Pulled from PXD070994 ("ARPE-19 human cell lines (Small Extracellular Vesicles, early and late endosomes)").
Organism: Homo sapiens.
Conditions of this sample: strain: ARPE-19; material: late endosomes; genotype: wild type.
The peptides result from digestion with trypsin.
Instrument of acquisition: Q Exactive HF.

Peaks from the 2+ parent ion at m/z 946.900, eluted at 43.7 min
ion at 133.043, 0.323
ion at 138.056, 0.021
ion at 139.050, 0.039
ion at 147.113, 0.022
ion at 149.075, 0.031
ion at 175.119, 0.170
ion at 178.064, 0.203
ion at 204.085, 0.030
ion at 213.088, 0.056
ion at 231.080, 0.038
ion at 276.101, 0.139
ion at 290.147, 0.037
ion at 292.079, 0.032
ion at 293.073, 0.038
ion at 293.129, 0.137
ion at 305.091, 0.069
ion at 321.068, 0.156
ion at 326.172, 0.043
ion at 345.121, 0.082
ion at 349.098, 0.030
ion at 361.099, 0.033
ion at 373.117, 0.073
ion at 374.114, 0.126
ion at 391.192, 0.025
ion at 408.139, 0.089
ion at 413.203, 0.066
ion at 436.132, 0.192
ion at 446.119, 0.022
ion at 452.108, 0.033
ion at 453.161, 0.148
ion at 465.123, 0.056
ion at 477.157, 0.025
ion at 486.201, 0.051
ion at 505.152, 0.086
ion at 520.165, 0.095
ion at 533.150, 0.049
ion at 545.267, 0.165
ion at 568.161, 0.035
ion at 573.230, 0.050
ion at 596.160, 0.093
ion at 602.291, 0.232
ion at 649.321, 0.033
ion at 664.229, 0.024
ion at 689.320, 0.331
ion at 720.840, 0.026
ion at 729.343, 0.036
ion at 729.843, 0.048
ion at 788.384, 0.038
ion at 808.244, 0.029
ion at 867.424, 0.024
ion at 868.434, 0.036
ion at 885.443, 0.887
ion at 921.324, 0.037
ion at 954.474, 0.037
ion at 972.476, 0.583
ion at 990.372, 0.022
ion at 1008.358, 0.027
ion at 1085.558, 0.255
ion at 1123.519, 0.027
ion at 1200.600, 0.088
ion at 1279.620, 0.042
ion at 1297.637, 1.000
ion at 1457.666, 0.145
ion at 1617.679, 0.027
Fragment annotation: 175.12 = y1 +R, 290.15 = y2 +D, 391.19 = y3 +T, 545.27 = y5 +PG, 602.29 = y6 +G, 689.32 = y7 +S, 788.38 = y8 +V, 885.44 = y9 +P, 972.48 = y10 +S, 1085.56 = y11 +L, 1200.60 = y12 +D, 1297.64 = y13 +P, 649.32 = y13^2+, 1457.67 = y14 +C(cam), 729.34 = y14^2+, 1617.68 = y15 +C(cam), 276.10 = b3 +SGM, 436.13 = b4 +C(cam), 596.16 = b5 +C(cam), 808.24 = b7 +PD, 921.32 = b8 +L, 1008.36 = b9 +S, 867.42 = y9-H2O, 954.47 = y10-H2O, 1279.62 = y13-H2O, 408.14 = a4, 213.09 = internal-PD, 292.08 = internal-MC(cam), 293.07 = internal-C(cam)C(cam)-CO, 321.07 = internal-C(cam)C(cam), 326.17 = internal-PDL, 349.10 = internal-GMC(cam), 373.12 = internal-C(cam)PD, 413.20 = internal-PDLS, 452.11 = internal-MC(cam)C(cam), 486.20 = internal-C(cam)PDL, 533.15 = internal-C(cam)C(cam)PD, 133.04 = Imm-C(cam), 729.84 = y14^2+ iso1
Possible sequences: {"SGMC(cam)C(cam)PDLSPVSGPGTDR": "99%"}
Elemental formula: C74H121N23O29S3
Calculated monoisotopic mass: 1891.7863 Da
Matched intensity: 80%
Bonds covered: 14 of 17
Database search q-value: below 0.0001
From protein: 5,6-dihydroxyindole-2-carboxylic acid oxidase (TYRP1, P17643)
Protein positions: 38-55
Order not shown by the fragments: S1-M3, P14-G15